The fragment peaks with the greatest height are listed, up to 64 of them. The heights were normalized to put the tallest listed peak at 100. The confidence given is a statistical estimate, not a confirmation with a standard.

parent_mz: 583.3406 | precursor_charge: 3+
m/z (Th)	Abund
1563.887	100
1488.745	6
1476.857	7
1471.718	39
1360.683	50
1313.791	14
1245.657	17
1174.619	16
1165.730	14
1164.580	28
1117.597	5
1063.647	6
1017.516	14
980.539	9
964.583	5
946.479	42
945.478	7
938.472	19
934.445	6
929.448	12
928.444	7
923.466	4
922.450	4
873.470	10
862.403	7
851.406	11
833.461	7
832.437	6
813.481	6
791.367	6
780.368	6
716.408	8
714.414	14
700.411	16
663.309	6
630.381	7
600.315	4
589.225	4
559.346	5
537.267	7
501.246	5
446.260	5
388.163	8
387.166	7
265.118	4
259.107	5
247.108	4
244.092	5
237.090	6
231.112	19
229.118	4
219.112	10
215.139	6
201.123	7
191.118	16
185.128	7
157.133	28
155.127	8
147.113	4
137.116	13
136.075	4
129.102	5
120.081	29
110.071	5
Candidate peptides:
1) AISYHLVQK(+8)PFSLTK(+8): 99%
Molecular formula: C70[13C]12H130N16[15N]4O21; Calculated monoisotopic mass: 1747.0003 Da; Precursor mass error: -0.2 ppm; Matched intensity: 33%; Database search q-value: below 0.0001; From protein: FAST kinase domain-containing protein 4 (TBRG4, Q969Z0); Residues: 278-292; Organism: Homo sapiens; Measured neutral mass: 1747.000 Da
Peak assignments:
110.071 Imm-H
120.081 Imm-F
136.075 Imm-Y
137.116 y1-H2O+
155.127 y1+
157.133 a2+
185.128 b2+
388.163 SYH internal
501.246 ISYH internal
700.411 y6+
964.583 y8+
1063.647 y9+
1313.791 y11+
1476.857 y12+
1563.887 y13+

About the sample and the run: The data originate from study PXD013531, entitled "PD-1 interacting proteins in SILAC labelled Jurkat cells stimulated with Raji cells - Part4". Organism of origin: Homo sapiens. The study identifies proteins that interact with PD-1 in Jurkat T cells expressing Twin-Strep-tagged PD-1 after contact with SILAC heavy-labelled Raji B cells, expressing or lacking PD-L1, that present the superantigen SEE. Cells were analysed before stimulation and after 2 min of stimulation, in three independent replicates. Sample details: strain: Jurkat T cells with heavy-labelled Raji B cells; material: PD-1-OST affinity-purified complexes from cell lysate; extract: Strep-Tactin affinity purification. The digestion used trypsin. Analysis was carried out on Orbitrap Fusion Lumos. Note that fragments of known charge are reported as if singly charged.